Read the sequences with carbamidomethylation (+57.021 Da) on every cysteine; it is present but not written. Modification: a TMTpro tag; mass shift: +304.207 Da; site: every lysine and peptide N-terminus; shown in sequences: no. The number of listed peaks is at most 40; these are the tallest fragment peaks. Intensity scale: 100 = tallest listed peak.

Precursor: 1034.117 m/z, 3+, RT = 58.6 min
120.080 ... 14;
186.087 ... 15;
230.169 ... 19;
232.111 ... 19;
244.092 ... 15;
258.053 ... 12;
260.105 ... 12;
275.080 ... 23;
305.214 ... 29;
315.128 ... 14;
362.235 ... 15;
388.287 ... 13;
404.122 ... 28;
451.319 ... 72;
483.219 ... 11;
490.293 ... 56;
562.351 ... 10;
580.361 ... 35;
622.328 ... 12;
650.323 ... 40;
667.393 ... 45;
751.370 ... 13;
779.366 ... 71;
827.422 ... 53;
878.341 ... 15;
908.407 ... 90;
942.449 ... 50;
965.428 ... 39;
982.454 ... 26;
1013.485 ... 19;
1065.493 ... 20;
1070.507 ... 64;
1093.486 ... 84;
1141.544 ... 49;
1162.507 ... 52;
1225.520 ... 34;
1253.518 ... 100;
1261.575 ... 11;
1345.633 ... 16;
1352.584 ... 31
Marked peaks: y1 at 451.319, y2 at 580.361, y3 at 667.393, y4 at 827.422, y5 at 942.449, y6 at 1013.485, y7 at 1070.507, y8 at 1141.544, y10 at 1345.633, b1 at 362.235, b2 at 490.293, b3 at 650.323, b4 at 779.366, b5 at 908.407, b6 at 965.428, b7 at 1093.486, b8 at 1253.518, b9 at 1352.584, y2-H2O at 562.351, a3 at 622.328, a4 at 751.370, a7 at 1065.493, a8 at 1225.520, int. GQ at 186.087, int. CV-CO at 232.111, int. NE at 244.092, int. CV at 260.105, int. CN at 275.080, int. EGQ at 315.128, int. CNE at 404.122, immonium F at 120.080, tag ion at 305.214
Candidate: GQCEEGQCVCNEGFAGADCSEK
P(correct): 99%
Modifications: only the fixed ones
Matched intensity: 88%
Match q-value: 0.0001
Protein: Tenascin (Tnc, Q80YX1)
Location: 354-375
Protein's organism: Mus musculus
Observed mass: 3099.329 Da

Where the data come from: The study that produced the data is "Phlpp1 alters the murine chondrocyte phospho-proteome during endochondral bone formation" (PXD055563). The sample was taken from Mus musculus. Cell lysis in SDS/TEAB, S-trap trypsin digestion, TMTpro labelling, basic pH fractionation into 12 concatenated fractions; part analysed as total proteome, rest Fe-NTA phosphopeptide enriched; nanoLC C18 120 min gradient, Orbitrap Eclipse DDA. Conditions of this sample: material: chondrocytes; extract: total protein (unenriched); fraction: 10. Protein digestion was performed with trypsin.